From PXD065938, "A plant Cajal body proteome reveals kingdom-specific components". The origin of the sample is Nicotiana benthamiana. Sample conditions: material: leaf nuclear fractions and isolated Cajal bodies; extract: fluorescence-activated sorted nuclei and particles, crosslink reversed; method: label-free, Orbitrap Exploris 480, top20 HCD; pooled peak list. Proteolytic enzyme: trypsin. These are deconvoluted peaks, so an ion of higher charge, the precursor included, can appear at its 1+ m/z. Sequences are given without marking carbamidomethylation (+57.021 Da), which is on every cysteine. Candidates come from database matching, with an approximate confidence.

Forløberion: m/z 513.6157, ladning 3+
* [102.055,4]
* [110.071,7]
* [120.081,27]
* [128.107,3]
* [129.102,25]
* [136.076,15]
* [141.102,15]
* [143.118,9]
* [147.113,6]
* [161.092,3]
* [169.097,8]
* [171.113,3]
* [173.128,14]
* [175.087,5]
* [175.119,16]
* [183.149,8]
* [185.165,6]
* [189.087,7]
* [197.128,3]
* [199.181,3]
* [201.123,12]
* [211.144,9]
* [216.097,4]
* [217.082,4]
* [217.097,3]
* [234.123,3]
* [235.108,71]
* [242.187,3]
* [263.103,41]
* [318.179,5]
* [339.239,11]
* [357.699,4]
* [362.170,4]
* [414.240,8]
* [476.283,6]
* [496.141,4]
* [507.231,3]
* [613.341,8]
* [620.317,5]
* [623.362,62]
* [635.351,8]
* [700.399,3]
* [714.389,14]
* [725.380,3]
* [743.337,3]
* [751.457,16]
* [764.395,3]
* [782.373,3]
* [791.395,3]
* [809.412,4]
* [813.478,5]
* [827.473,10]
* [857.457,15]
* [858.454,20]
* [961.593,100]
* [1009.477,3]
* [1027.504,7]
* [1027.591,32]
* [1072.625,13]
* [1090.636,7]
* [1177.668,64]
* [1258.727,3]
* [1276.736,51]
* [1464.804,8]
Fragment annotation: immonium E (102.06), immonium H (110.07), immonium F (120.08), y1 (175.12), internal PL-CO (183.15), internal SE-CO (189.09), internal PL (211.14), internal SE (217.08), a2 (235.11), internal LK (242.19), b2 (263.10), internal PLK (339.24), b3 (362.17), y5 (623.36), y6 (751.46), y8 (961.59), y9-H2O (1072.63), y9 (1090.64), y10 (1177.67), y11-H2O (1258.73), y11 (1276.74)
Matches:
#1 DFVSEPLKPHLTR: 99%
Molecular formula: C70H111N19O20
Precursor error: -0.0 ppm
Bonds covered: 7 of 12
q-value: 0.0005
Measured neutral mass: 1537.825 Da
Residues the ladder does not order: D1-F2, P6-L7, P9-T12